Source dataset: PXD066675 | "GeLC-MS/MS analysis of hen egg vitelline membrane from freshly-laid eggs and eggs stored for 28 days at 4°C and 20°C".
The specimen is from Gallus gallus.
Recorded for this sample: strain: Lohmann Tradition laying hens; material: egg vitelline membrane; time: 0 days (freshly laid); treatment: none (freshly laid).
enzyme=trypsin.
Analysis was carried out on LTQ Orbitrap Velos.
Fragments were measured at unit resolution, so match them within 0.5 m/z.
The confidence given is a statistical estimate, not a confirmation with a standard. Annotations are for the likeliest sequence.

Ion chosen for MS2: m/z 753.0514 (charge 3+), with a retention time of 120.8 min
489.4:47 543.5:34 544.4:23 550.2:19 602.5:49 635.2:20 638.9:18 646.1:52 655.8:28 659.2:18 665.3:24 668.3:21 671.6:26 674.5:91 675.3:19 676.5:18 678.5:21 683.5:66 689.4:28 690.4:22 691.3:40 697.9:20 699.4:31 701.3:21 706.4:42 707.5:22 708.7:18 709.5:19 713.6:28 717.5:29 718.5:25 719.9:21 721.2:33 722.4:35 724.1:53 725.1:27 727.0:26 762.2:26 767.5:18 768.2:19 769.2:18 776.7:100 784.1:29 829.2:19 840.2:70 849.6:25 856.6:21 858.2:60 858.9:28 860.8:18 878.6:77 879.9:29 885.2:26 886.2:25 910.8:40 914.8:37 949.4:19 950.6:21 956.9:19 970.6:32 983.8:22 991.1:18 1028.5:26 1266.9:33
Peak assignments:
- y5, 489.4
- y6 +L, 602.5
- y8 +FE, 878.6
- y12²⁺, 646.1
- y13²⁺ +G, 674.5
- y15²⁺ +GF, 776.7
- y16²⁺ +Y, 858.2
- y17²⁺ +L, 914.8
- b5, 543.5
- b6 +Y, 706.4
- b16²⁺, 885.2
- b9-NH3, 950.6
- a6, 678.5
- b6 isotope, 707.5
First choice: TTLNLYGFGPSDIFELGLDGK (0.99)
Elemental formula: C104H157N23O33 | Calculated mass: 2256.1314 Da | Precursor mass error: +0.4 ppm | Cleavages seen: 8 of 20 | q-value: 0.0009 | Protein: Apolipoprotein B (APOB, A0A8V0XV56) | Organism: Gallus gallus | Precursor neutral mass: 2256.132 Da